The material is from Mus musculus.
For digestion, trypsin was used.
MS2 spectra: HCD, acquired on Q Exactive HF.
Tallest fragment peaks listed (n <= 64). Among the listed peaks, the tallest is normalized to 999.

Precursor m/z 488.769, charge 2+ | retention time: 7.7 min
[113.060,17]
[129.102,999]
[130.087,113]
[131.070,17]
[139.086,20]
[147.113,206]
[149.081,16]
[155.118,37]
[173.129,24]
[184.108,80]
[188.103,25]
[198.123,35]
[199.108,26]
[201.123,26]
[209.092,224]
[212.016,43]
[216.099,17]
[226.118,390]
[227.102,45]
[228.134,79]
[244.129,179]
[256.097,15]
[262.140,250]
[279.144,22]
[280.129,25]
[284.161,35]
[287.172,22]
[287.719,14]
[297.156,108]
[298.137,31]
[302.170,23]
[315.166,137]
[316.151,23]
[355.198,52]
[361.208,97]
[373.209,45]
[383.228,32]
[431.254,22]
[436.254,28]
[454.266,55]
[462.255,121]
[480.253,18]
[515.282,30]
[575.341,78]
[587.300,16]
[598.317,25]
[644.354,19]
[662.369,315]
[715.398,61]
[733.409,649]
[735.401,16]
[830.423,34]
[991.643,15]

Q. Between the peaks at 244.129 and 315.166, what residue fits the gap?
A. A residue mass of 71.037, that of alanine (A), matches the observed gap of 71.037.

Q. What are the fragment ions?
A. 147.11 y1 | 262.14 y2 | 361.21 y3 | 462.26 y4 | 575.34 y5 | 662.37 y6 | 733.41 y7 | 431.25 y8++ | 244.13 b2 | 315.17 b3 | 515.28 b5 | 715.40 b7 | 830.42 b8 | 129.10 y1-H2O | 130.09 y1-NH3 | 226.12 b2-H2O | 227.10 b2-NH3 | 297.16 b3-H2O | 298.14 b3-NH3 | 598.32 b6-H2O | 287.17 a3 | 480.25 parent-NH3++ | 173.13 int. SL-CO | 201.12 int. SL | 284.16 int. SLT-H2O | 302.17 int. SLT | 316.15 int. TVD | 373.21 int. ASLT

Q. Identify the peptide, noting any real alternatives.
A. DKASLTVDK
Reliability: 99%
Not ruled out: n/a

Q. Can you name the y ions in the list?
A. y1, y2, y3, y4, y5, y6, y7 and y8.